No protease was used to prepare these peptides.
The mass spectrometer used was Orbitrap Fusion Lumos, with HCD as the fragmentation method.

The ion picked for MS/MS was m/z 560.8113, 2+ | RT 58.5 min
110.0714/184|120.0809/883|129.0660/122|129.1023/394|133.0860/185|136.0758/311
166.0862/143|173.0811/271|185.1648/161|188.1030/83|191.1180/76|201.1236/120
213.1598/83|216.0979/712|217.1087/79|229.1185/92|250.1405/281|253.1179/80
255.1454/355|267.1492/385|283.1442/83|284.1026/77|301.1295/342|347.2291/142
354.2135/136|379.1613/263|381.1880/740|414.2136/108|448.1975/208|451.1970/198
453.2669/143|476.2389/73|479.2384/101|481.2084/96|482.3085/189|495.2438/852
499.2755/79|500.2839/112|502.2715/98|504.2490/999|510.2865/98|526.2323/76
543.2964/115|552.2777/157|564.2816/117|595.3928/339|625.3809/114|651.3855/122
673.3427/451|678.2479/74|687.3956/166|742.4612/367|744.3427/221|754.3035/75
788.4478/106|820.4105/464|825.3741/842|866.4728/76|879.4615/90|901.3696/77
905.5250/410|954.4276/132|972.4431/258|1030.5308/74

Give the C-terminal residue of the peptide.
Residue: valine (V).

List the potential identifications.
TNYFIKVHV, high, 99%

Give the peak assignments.
110.0714 [imm H]; 120.0809 [imm F]; 136.0758 [imm Y]; 188.1030 [a2+]; 216.0979 [b2+]; 255.1454 [y2+]; 354.2135 [y3+]; 379.1613 [b3+]; 453.2669 [y7++]; 482.3085 [y4+]; 502.2715 [b8++]; 510.2865 [y8++]; 526.2323 [b4+]; 595.3928 [y5+]; 742.4612 [y6+]; 866.4728 [b7+]; 905.5250 [y7+]